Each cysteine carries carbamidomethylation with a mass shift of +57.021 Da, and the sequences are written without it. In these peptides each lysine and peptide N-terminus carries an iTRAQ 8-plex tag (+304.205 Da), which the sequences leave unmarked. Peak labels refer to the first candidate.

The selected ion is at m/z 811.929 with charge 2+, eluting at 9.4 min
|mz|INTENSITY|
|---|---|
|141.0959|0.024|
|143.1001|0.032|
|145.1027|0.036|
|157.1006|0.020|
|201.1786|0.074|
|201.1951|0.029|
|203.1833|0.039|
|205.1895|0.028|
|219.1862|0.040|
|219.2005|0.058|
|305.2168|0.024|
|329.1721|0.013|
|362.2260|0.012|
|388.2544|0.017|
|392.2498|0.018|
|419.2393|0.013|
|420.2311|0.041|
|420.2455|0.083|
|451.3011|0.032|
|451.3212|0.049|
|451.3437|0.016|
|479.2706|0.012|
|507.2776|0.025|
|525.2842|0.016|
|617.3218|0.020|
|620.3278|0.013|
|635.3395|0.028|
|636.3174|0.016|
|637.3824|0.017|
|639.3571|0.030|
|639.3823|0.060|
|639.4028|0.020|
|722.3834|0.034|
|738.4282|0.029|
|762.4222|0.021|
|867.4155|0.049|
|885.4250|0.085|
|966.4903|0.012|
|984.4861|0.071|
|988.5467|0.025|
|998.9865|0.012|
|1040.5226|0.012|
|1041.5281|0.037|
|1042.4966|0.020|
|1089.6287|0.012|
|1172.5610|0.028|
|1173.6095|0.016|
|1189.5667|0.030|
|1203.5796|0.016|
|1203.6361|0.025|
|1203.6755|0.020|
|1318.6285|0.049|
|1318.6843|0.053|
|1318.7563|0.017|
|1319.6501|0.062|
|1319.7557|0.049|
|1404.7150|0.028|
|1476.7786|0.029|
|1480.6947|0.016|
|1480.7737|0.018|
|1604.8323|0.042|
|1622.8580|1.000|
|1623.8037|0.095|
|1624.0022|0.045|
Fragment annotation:
- 451.3212: y1 +K
- 639.3823: y3 +GM
- 988.5467: y6 +SYV
- 1203.6361: y8 +SQ
- 420.2455: b1 +D
- 507.2776: b2 +S
- 635.3395: b3 +Q
- 885.4250: b5 +SY
- 984.4861: b6 +V
- 1041.5281: b7 +G
- 1172.5610: b8 +M
- 617.3218: b3-H2O
- 867.4155: b5-H2O
- 966.4903: b6-H2O
- 392.2498: a1
- 479.2706: a2
- 305.2168: tag ion
First choice: DSQSYVGMK
Confidence in the match: confident, 99%
Modified residues: only the fixed ones | Intensity explained: 22% | Bond coverage: 7 of 8 | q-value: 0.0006 | Precursor neutral mass: 1621.843 Da

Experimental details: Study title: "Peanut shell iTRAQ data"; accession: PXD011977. Taxonomy: Arachis hypogaea. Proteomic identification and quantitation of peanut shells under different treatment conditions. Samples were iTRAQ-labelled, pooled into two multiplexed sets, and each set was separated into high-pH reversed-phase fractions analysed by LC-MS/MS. Sample conditions: run type: fraction series; material: shell; extract: high-pH reversed-phase peptide fraction; itraq channels: mixed treatment conditions. Protease used: trypsin. The spectra were recorded on TripleTOF 5600.